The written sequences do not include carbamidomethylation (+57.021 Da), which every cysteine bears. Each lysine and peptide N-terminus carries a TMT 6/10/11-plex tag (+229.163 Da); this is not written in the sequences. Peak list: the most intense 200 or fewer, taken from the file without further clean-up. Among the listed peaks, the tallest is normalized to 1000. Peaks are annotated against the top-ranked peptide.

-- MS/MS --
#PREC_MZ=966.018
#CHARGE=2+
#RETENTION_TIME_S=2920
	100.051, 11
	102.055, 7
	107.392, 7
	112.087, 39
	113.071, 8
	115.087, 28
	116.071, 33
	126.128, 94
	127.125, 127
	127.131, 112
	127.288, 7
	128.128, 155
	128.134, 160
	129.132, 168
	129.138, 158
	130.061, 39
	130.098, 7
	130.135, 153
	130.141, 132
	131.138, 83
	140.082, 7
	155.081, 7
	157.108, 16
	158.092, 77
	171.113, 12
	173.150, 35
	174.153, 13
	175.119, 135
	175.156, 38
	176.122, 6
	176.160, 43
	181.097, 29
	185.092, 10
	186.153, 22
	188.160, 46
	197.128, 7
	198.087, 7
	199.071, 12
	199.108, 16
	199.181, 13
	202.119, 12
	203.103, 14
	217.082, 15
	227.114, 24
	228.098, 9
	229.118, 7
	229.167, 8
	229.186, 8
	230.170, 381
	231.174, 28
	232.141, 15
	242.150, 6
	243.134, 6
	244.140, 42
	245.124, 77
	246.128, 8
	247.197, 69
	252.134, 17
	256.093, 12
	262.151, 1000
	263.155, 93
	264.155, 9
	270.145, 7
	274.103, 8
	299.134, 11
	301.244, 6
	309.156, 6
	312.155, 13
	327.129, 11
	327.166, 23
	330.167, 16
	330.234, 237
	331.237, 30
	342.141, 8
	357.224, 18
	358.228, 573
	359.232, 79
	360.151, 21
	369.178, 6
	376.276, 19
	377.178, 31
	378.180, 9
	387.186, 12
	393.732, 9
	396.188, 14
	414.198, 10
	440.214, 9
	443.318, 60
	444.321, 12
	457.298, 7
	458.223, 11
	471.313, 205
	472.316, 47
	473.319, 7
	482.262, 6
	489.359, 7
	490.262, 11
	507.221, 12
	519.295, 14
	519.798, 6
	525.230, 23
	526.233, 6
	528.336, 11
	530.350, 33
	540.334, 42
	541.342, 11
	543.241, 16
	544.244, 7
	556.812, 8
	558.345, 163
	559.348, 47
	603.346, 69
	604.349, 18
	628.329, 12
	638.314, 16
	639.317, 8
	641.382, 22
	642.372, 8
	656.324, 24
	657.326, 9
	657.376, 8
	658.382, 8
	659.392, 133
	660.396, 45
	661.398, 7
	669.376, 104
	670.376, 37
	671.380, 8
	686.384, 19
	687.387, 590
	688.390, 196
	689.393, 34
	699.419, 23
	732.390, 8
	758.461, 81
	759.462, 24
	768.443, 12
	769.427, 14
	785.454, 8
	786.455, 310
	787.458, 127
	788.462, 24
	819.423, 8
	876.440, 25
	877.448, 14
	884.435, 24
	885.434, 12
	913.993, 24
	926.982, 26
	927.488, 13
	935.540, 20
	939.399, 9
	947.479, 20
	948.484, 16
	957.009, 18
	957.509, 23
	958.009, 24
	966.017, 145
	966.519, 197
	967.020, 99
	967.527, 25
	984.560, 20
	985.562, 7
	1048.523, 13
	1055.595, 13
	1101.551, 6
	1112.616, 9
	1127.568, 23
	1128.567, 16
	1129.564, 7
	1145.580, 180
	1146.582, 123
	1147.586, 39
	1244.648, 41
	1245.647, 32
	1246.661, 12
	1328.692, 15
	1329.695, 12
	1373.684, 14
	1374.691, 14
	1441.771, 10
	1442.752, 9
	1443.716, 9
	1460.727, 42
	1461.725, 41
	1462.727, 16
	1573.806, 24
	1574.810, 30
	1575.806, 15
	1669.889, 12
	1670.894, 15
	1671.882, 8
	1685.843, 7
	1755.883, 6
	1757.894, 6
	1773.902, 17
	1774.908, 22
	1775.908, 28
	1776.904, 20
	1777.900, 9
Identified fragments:
| m/z | ion |
|---|---|
| 175.12 | y1 +R |
| 262.15 | y2 +S |
| 377.18 | y3 +D |
| 490.26 | y4 +I |
| 603.35 | y5 +L |
| 732.39 | y6 +E |
| 819.42 | y7 +S |
| 876.44 | y8 +G |
| 947.48 | y9 +A |
| 1048.52 | y10 +T |
| 1145.58 | y11 +P |
| 1244.65 | y12 +V |
| 1373.68 | y13 +E |
| 1460.73 | y14 +S |
| 1573.81 | y15 +L |
| 358.23 | b1 +Q |
| 471.31 | b2 +L |
| 558.35 | b3 +S |
| 687.39 | b4 +E |
| 786.46 | b5 +V |
| 984.56 | b7 +PT |
| 1055.60 | b8 +A |
| 1112.62 | b9 +G |
| 1328.69 | b11 +SE |
| 1441.77 | b12 +L |
| 1669.89 | b14 +ID |
| 157.11 | y1-H2O |
| 158.09 | y1-NH3 |
| 244.14 | y2-H2O |
| 245.12 | y2-NH3 |
| 360.15 | y3-NH3 |
| 1127.57 | y11-H2O |
| 540.33 | b3-H2O |
| 669.38 | b4-H2O |
| 768.44 | b5-H2O |
| 769.43 | b5-NH3 |
| 330.23 | a1 |
| 443.32 | a2 |
| 530.35 | a3 |
| 659.39 | a4 |
| 758.46 | a5 |
| 957.01 | precursor-H2O^2 |
| 966.02 | precursor^2 |
| 171.11 | internal PT-CO |
| 181.10 | internal PT-H2O |
| 197.13 | internal VP |
| 199.07 | internal SE-H2O |
| 199.11 | internal PT |
| 217.08 | internal SE |
| 229.12 | internal EV |
| 243.13 | internal EL |
| 252.13 | internal PTA-H2O |
| 256.09 | internal GSE-H2O |
| 270.15 | internal PTA |
| 274.10 | internal GSE |
| 312.16 | internal LSE-H2O |
| 327.17 | internal PTAG |
| 330.17 | internal LSE |
| 387.19 | internal GSEL |
| 414.20 | internal PTAGS |
| 543.24 | internal PTAGSE |
| 102.06 | Imm-E |
| 112.09 | Imm-R-NH3 |
| 230.17 | intact tag |
| 126.13 | reporter |
| 127.13 | reporter |
| 127.13 | reporter |
| 128.13 | reporter |
| 128.13 | reporter |
| 129.13 | reporter |
| 129.14 | reporter |
| 130.14 | reporter |
| 130.14 | reporter |
| 131.14 | reporter |
| 176.12 | y1 13C |
| 231.17 | intact tag 13C |
| 246.13 | y2-NH3 13C |
| 263.16 | y2 13C |
| 264.16 | y2 13C2 |
| 331.24 | a1 13C |
| 359.23 | b1 13C |
| 378.18 | y3 13C |
| 444.32 | a2 13C |
| 472.32 | b2 13C |
| 473.32 | b2 13C2 |
| 541.34 | b3-H2O 13C |
| 544.24 | internal PTAGSE 13C |
| 559.35 | b3 13C |
| 604.35 | y5 13C |
| 660.40 | a4 13C |
| 661.40 | a4 13C2 |
| 670.38 | b4-H2O 13C |
| 671.38 | b4-H2O 13C2 |
| 688.39 | b4 13C |
| 689.39 | b4 13C2 |
| 759.46 | a5 13C |
| 787.46 | b5 13C |
| 788.46 | b5 13C2 |
| 877.45 | y8 13C |
| 948.48 | y9 13C |
| 957.51 | precursor-H2O^2 13C |
| 958.01 | precursor-H2O^2 13C2 |
| 966.52 | precursor^2 13C |
| 967.02 | precursor^2 13C2 |
| 967.53 | precursor^2 13C3 |
| 985.56 | b7 13C |
| 1128.57 | y11-H2O 13C |
| 1129.56 | y11-H2O 13C2 |
| 1146.58 | y11 13C |
| 1147.59 | y11 13C2 |
| 1245.65 | y12 13C |
| 1246.66 | y12 13C2 |
| 1329.70 | b11 13C |
| 1374.69 | y13 13C |
| 1461.73 | y14 13C |
| 1462.73 | y14 13C2 |
| 1574.81 | y15 13C |
| 1575.81 | y15 13C2 |
| 1670.89 | b14 13C |
Proposed peptide: QLSEVPTAGSELIDSR
P(correct): 99%
Modifications: only the fixed ones | Formula: C79[13C]4H140N21[15N]O30 | Matched intensity: 87% | Precursor neutral mass: 1930.021 Da | Order not shown by the fragments: none

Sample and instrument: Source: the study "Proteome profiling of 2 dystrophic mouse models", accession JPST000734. The sample under study is from Mus musculus. Sample conditions: strain: C57BL/6 background; material: tibialis anterior muscle; health: mixed: healthy and Duchenne muscular dystrophy models; time: 16 weeks of age; multiplexed genotypes: wild type, mdx, mdx52 (3 mice each); fraction: IEF fraction 23. The digest was prepared with trypsin. Fragmentation was carried out by HCD, with Q Exactive as the instrument.